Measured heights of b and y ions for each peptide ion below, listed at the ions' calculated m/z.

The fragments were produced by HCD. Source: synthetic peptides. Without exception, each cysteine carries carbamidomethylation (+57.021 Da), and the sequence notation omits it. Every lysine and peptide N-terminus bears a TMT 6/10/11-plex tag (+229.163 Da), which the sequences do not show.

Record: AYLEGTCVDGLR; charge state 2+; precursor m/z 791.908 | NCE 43
175.119 (Intensität 47) [y1]
288.203 (Intensität 2) [y2]
301.207 (Intensität 44) [b1]
345.224 (Intensität 100) [y3]
460.251 (Intensität 3) [y4]
464.271 (Intensität 28) [b2]
577.355 (Intensität 16) [b3]
706.397 (Intensität 15) [b4]
763.419 (Intensität 11) [b5]
864.466 (Intensität 7) [b6]
877.420 (Intensität 10) [y8]
1006.462 (Intensität 7) [y9]
1024.497 (Intensität 4) [b7]
1119.546 (Intensität 3) [y10]
1238.592 (Intensität 3) [b9]

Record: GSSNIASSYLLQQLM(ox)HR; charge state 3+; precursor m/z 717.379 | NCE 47
175.119 (Intensität 21) [y1]
287.192 (Intensität 3) [b1]
312.178 (Intensität 10) [y2]
374.224 (Intensität 7) [b2]
459.213 (Intensität 2) [y3]
461.256 (Intensität 14) [b3]
572.297 (Intensität 2) [y4]
575.299 (Intensität 100) [b4]
688.383 (Intensität 23) [b5]
700.356 (Intensität 1) [y5]
759.420 (Intensität 10) [b6]
846.452 (Intensität 5) [b7]
933.484 (Intensität 4) [b8]
1096.547 (Intensität 1) [b9]

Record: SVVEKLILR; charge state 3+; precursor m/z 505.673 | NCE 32
175.119 (Intensität 74) [y1]
317.202 (Intensität 7) [b1]
416.271 (Intensität 7) [b2]
436.318 (Intensität 26) [y5(2+)]
501.323 (Intensität 44) [b5(2+)]
515.339 (Intensität 4) [b3]
550.374 (Intensität 11) [y7(2+)]
557.865 (Intensität 78) [b6(2+)]
599.908 (Intensität 11) [y8(2+)]
614.407 (Intensität 100) [b7(2+)]
670.950 (Intensität 96) [b8(2+)]

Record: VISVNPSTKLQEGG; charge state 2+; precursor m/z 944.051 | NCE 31
329.239 (Intensität 100) [b1]
442.323 (Intensität 80) [b2]
529.355 (Intensität 60) [b3]
628.423 (Intensität 50) [b4]
692.932 (Intensität 40) [b9(2+)]
742.466 (Intensität 80) [b5]
749.474 (Intensität 40) [b10(2+)]
813.503 (Intensität 60) [b11(2+)]
860.504 (Intensität 20) [y6]
878.024 (Intensität 70) [b12(2+)]
906.535 (Intensität 20) [b13(2+)]
926.551 (Intensität 20) [b7]
1145.636 (Intensität 70) [y9]
1259.679 (Intensität 40) [y10]
1445.780 (Intensität 20) [y12]
1558.864 (Intensität 20) [y13]

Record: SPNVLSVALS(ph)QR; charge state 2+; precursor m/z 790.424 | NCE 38
175.119 (Intensität 32) [y1]
303.178 (Intensität 22) [y2]
317.202 (Intensität 100) [b1]
414.255 (Intensität 6) [b2]
528.298 (Intensität 16) [b3]
627.366 (Intensität 30) [b4]
740.450 (Intensität 20) [b5]
827.482 (Intensität 23) [b6]
926.551 (Intensität 14) [b7]
997.588 (Intensität 17) [b8]
1110.672 (Intensität 3) [b9]

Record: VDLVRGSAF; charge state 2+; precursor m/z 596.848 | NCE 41
166.086 (Intensität 30) [y1]
237.123 (Intensität 11) [y2]
329.239 (Intensität 18) [b1]
406.763 (Intensität 11) [b5(2+)]
435.274 (Intensität 3) [b6(2+)]
444.266 (Intensität 100) [b2]
478.790 (Intensität 6) [b7(2+)]
514.309 (Intensität 7) [b8(2+)]
537.278 (Intensität 10) [y5]
557.350 (Intensität 92) [b3]
636.346 (Intensität 7) [y6]
656.418 (Intensität 52) [b4]
749.430 (Intensität 74) [y7]
864.457 (Intensität 27) [y8]

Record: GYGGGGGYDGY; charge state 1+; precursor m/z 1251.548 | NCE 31
287.192 (Intensität 14) [b1]
450.255 (Intensität 21) [b2]
507.276 (Intensität 16) [b3]
564.298 (Intensität 15) [b4]
621.319 (Intensität 14) [b5]
678.341 (Intensität 14) [b6]
735.362 (Intensität 20) [b7]
802.300 (Intensität 2) [y9]
898.426 (Intensität 15) [b8]
965.364 (Intensität 2) [y10]
1013.453 (Intensität 100) [b9]
1070.474 (Intensität 12) [b10]

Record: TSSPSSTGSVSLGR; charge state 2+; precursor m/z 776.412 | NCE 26
175.119 (Intensität 1) [y1]
232.140 (Intensität 1) [y2]
331.218 (Intensität 1) [b1]
345.224 (Intensität 1) [y3]
418.250 (Intensität 1) [b2]
432.257 (Intensität 1) [y4]
505.282 (Intensität 1) [b3]
524.275 (Intensität 1) [y11(2+)]
618.357 (Intensität 1) [y6]
675.378 (Intensität 1) [y7]
689.367 (Intensität 1) [b5]
776.399 (Intensität 100) [b6]
863.458 (Intensität 1) [y9]
877.446 (Intensität 1) [b7]
934.468 (Intensität 1) [b8]
950.490 (Intensität 1) [y10]
1021.500 (Intensität 1) [b9]
1047.543 (Intensität 1) [y11]
1120.568 (Intensität 1) [b10]
1134.575 (Intensität 1) [y12]
1207.600 (Intensität 1) [b11]
1221.607 (Intensität 1) [y13]
1320.684 (Intensität 1) [b12]
1377.706 (Intensität 1) [b13]